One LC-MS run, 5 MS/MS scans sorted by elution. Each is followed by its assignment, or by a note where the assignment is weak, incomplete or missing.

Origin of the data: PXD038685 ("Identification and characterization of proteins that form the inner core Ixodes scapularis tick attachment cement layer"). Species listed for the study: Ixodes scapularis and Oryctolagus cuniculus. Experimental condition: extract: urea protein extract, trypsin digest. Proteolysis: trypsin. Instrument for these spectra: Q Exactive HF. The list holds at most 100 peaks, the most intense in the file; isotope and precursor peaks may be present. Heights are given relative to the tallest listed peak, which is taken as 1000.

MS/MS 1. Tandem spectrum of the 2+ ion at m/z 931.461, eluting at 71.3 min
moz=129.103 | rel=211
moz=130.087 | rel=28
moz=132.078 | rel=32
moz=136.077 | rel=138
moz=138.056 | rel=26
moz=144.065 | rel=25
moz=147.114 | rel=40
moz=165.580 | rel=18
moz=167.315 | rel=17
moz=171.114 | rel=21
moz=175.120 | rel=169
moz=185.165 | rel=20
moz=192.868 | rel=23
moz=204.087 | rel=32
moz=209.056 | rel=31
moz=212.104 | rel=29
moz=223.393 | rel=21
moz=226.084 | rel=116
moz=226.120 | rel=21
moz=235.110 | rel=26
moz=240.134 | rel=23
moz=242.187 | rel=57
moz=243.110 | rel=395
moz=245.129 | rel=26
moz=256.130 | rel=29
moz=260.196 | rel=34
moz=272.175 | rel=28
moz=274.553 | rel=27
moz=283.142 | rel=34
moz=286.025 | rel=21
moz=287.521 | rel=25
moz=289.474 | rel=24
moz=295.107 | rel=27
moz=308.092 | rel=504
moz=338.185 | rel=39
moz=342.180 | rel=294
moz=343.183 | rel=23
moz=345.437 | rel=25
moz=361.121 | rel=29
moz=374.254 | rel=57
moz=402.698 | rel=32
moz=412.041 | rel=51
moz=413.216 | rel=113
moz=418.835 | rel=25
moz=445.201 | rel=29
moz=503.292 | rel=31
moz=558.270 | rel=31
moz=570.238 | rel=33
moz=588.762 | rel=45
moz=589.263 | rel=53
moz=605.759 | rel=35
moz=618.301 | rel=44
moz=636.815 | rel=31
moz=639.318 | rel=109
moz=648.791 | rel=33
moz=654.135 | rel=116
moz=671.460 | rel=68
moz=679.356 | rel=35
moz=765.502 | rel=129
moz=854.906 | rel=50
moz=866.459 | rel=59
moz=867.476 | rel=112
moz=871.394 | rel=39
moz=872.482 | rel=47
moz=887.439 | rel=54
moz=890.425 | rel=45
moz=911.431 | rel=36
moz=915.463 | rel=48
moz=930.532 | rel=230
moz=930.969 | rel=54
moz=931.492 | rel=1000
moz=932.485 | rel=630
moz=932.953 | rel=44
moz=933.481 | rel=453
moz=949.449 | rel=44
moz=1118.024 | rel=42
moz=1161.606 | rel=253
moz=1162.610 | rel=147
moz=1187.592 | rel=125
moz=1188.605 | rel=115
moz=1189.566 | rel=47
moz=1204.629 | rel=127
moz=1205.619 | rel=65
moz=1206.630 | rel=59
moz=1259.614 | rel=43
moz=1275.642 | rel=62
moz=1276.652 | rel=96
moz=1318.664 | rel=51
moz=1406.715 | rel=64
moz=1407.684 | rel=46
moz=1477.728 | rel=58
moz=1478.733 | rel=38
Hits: no peptide assigned

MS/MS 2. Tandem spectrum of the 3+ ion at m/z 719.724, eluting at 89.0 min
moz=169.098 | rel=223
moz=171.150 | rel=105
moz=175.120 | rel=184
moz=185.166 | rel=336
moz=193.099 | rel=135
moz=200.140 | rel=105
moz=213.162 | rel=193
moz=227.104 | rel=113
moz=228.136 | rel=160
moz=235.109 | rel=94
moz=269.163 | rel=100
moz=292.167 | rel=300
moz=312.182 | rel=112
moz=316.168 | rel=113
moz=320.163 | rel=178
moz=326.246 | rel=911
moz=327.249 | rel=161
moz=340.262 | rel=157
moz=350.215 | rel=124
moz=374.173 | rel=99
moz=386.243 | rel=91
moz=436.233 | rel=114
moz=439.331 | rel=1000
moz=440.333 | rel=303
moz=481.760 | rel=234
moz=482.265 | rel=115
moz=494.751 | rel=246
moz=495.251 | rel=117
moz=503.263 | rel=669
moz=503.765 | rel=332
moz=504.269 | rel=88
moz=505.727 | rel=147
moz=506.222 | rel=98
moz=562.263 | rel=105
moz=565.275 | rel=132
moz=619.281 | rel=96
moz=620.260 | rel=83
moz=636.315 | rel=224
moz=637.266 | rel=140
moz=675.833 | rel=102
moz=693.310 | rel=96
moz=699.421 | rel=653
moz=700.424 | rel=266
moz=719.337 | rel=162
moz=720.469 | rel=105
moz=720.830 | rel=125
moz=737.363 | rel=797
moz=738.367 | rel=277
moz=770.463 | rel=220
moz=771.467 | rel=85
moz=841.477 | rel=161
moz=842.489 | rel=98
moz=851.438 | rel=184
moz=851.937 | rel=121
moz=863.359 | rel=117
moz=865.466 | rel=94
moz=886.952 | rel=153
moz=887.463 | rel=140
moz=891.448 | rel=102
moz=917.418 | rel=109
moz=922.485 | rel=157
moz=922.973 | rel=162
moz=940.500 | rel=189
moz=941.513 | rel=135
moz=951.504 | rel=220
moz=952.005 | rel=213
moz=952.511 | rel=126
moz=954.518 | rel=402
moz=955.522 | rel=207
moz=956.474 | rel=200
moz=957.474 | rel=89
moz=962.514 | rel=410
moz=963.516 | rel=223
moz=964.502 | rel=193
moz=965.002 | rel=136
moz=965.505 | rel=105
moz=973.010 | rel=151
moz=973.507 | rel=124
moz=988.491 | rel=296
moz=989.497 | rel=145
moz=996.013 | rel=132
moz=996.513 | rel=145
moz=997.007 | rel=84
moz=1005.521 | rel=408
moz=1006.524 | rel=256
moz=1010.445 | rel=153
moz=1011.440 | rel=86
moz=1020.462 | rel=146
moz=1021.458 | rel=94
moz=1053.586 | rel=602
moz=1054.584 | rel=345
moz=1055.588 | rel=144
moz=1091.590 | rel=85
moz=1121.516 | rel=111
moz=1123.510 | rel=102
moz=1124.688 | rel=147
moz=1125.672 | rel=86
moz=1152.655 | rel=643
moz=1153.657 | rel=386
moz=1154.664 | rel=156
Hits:
- IVMELRPDVVPK[Carbamyl]TAENFR: 90%
Molecular formula: C95H157N27O28S
Bonds covered: 9 of 17
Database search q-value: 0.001
Labelled peaks: 737.363: y6, 503.263: y8^2, 1152.655: b10, 1053.586: b9, 1005.521: y8, 954.518: b8, 1153.657: b10 M+1, 1054.584: b9 M+1, 185.166: a2, 503.765: y8^2 M+1, 988.491: y8-17, 738.367: y6 M+1, 1006.524: y8 M+1, 494.751: y8-17^2, 636.315: y5, 955.522: b8 M+1, 964.502: y16-17^2, 213.162: b2, 175.120: y1, 1154.664: b10 M+2, 973.010: y16^2, 989.497: y8-17 M+1, 1055.588: b9 M+2, 965.002: y16-17^2 M+1, 565.275: y4, 973.507: y16^2 M+1, 495.251: y8-17^2 M+1, 436.233: y3, 965.505: y16-17^2 M+2, 891.448: y7-17, 504.269: y8^2 M+2

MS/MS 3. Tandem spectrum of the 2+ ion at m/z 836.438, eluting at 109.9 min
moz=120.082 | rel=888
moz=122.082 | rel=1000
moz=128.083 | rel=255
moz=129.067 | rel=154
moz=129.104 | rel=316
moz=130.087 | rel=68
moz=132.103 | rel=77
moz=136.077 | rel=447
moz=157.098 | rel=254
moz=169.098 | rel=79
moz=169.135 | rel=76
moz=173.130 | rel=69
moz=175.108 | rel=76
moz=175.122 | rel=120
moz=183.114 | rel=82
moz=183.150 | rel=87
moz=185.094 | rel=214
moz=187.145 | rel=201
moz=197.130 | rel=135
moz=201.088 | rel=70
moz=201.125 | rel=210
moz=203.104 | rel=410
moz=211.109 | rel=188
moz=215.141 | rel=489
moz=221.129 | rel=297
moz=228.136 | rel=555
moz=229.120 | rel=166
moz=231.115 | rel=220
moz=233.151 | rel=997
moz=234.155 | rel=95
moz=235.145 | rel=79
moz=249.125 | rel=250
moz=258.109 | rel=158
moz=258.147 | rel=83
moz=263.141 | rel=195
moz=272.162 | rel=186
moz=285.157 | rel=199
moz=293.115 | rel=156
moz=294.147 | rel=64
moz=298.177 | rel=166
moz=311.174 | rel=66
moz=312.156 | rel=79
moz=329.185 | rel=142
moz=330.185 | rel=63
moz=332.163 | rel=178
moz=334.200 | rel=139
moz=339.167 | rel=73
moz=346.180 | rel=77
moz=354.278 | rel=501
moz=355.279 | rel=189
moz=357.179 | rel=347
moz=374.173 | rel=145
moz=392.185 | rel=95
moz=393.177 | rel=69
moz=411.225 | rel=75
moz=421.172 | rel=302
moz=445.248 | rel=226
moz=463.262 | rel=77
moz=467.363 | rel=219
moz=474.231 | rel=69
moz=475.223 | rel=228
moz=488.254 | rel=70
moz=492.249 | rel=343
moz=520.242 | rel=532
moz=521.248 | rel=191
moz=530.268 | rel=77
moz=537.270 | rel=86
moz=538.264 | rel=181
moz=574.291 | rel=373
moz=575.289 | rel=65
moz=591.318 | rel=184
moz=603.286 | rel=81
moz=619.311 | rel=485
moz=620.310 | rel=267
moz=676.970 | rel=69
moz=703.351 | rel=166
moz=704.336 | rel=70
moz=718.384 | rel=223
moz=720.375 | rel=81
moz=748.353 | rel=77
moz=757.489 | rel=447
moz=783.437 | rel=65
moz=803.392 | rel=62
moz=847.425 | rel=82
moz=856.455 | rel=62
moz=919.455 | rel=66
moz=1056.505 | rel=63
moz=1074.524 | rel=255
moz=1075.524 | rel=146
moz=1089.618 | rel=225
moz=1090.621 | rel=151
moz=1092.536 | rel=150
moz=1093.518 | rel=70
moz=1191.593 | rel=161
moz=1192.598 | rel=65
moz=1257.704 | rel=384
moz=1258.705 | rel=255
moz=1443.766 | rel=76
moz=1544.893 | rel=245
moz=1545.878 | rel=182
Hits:
- VGAEYVVESTGVFTTL: 99%
Molecular formula: C76H118N16O26
Bonds covered: 12 of 15
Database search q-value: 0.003
Labelled peaks: 233.151: y2, 120.082: Imm-F, 228.136: b3, 520.242: b5, 215.141: y2-18, 619.311: b6, 136.077: Imm-Y, 357.179: b4, 492.249: a5, 129.104: a2, 421.172: internal GAEY, 620.310: b6 M+1, 1074.524: b11-18, 157.098: b2, 718.384: b7, 521.248: b5 M+1, 591.318: a6, 1191.593: b12, 258.109: internal GAE, 1092.536: b11, 1075.524: b11-18 M+1, 374.173: internal EYV-18, 329.185: a4, 334.200: y3, 234.155: y2 M+1, 392.185: internal EYV, 258.147: internal TGV, 847.425: b8, 463.262: y4-18, 132.103: y1, 339.167: b4-18, 1192.598: b12 M+1

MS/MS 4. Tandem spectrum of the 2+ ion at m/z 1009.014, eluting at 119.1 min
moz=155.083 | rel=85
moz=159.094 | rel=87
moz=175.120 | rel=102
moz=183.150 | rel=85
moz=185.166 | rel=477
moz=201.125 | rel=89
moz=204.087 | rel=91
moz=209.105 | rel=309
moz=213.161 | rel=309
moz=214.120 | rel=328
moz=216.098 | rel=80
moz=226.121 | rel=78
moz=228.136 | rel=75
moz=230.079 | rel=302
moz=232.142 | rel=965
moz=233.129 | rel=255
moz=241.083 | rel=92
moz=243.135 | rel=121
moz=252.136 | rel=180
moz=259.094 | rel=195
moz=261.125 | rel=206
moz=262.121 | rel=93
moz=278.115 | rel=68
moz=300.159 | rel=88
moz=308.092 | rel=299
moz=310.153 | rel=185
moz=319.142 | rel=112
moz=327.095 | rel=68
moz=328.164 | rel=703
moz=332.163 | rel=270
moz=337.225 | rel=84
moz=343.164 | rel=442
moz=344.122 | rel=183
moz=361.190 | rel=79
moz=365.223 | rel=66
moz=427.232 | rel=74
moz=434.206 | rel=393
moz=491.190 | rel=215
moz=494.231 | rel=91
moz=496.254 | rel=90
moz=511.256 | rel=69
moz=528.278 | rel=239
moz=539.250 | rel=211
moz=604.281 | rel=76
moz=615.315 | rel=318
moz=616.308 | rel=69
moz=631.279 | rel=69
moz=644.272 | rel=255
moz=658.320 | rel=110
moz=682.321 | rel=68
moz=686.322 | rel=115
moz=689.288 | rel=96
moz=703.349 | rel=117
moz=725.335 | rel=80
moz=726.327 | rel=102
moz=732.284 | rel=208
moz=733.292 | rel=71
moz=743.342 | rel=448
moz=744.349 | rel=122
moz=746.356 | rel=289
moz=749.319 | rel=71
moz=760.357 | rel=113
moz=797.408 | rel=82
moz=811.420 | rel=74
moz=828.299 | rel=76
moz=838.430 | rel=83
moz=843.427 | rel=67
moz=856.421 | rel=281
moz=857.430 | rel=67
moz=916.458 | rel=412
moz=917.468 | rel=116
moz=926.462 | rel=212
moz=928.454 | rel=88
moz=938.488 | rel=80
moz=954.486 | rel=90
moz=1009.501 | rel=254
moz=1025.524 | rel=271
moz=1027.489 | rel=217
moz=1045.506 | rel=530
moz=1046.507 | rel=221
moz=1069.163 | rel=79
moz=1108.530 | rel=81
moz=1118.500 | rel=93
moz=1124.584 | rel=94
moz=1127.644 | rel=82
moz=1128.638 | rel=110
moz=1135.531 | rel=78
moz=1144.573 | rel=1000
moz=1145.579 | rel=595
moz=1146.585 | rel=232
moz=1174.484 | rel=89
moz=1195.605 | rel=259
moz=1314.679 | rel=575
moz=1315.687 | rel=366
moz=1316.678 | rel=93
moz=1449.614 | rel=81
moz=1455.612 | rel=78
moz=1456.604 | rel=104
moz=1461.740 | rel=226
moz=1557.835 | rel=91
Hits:
- VINDNFGIVEGLMSTVHAT: 99%
Molecular formula: C88H141N23O29S
Bonds covered: 11 of 18
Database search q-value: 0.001
Labelled peaks: 1144.573: y11, 328.164: y3, 1145.579: y11 M+1, 1314.679: y13, 1045.506: y10, 185.166: a2, 743.342: b7-17, 343.164: internal IND, 916.458: y9, 1315.687: y13 M+1, 615.315: y6, 209.105: internal HA, 213.161: b2, 230.079: internal ND, 746.356: y7, 856.421: b8-17, 528.278: y5, 1146.585: y11 M+2, 1461.740: y14, 1046.507: y10 M+1, 1027.489: y10-18, 491.190: internal NDNF, 539.250: b5-17, 310.153: y3-18, 344.122: internal NDN, 744.349: b7-17 M+1, 703.349: b6, 917.468: y9 M+1, 686.322: b6-17, 319.142: internal NFG, 262.121: internal NF, 201.125: internal TV, 300.159: internal EGL, 228.136: internal IN, 427.232: y4, 857.430: b8-17 M+1

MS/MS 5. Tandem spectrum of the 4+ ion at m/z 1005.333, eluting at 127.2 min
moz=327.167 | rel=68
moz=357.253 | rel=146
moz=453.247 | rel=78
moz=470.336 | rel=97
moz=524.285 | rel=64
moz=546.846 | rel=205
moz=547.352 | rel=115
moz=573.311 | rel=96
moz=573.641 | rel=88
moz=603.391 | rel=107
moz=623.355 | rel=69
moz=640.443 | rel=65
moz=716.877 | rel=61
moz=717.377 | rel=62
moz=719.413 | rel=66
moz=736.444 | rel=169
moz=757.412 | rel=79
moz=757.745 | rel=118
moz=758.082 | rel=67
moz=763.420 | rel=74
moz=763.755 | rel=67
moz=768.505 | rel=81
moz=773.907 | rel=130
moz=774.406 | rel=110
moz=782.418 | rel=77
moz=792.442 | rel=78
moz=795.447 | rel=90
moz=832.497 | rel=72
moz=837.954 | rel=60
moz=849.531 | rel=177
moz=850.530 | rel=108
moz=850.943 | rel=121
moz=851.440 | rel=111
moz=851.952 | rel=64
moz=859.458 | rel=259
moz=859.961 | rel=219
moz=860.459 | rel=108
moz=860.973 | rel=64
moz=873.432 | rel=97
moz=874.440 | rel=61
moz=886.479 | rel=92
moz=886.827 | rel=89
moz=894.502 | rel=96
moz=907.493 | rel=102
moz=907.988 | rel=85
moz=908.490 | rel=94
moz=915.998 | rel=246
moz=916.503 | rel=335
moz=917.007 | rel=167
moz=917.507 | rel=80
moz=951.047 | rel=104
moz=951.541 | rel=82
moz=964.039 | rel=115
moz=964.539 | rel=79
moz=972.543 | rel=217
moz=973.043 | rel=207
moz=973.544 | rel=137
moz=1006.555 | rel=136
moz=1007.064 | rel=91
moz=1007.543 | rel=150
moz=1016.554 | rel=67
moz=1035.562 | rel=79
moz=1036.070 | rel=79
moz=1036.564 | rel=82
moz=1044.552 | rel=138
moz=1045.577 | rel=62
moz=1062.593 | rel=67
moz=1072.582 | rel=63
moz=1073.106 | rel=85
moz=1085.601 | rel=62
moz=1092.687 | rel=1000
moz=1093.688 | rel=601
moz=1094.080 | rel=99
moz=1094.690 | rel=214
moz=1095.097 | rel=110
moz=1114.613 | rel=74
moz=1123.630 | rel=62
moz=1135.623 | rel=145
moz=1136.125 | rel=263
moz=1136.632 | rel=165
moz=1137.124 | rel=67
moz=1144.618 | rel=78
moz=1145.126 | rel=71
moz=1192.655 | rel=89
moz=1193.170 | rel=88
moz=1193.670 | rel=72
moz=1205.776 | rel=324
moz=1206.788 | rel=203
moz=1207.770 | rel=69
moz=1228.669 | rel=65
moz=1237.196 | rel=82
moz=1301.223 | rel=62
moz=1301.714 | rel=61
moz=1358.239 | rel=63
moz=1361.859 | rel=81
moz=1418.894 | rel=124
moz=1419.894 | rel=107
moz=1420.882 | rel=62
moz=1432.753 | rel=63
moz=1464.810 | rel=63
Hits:
- HLQLAIRNDEELNK[Carbamyl]LLSGVTIAQGGVLPNIQAVLLPK: 85%
Molecular formula: C179H305N51O53
Bonds covered: 15 of 36
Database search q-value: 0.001
Labelled peaks: 1092.687: y10, 1093.688: y10 M+1, 916.503: b15^2 M+1, 1205.776: y11, 1136.125: b20-17^2, 859.458: b14^2, 915.998: b15^2, 859.961: b14^2 M+1, 972.543: b16^2, 1094.690: y10 M+2, 973.043: b16^2 M+1, 546.846: y10^2, 1206.788: y11 M+1, 917.007: b15^2 M+2, 1136.632: b20-17^2 M+1, 1007.543: b17-17^2, 357.253: y3, 1135.623: b20-18^2, 1044.552: b18^2, 973.544: b16^2 M+2, 773.907: b13^2, 1418.894: y14, 850.943: b14-17^2, 547.352: y10^2 M+1, 964.039: b16-17^2, 851.440: b14-17^2 M+1, 774.406: b13^2 M+1, 860.459: b14^2 M+2, 1419.894: y14 M+1, 603.391: y11^2, 907.493: b15-17^2, 470.336: y4, 573.311: b14^3, 908.490: b15-17^2 M+2, 886.479: b24^3, 1192.655: b21-17^2, 573.641: b14^3 M+1, 907.988: b15-17^2 M+1, 1036.564: b18-18^2 M+2, 768.505: y7, 1361.859: y13, 917.507: b15^2 M+3, 1035.562: b18-18^2, 1036.070: b18-18^2 M+1, 964.539: b16-17^2 M+1, 1144.618: b20^2, 453.247: internal PNIQ, 763.420: b20^3, 1145.126: b20^2 M+1, 623.355: internal PNIQAV, 763.755: b20^3 M+1, 1137.124: b20-17^2 M+2, 640.443: y6, 524.285: internal PNIQA, 1432.753: b12, 1085.601: b19-17^2, 717.377: b12^2 M+1, 716.877: b12^2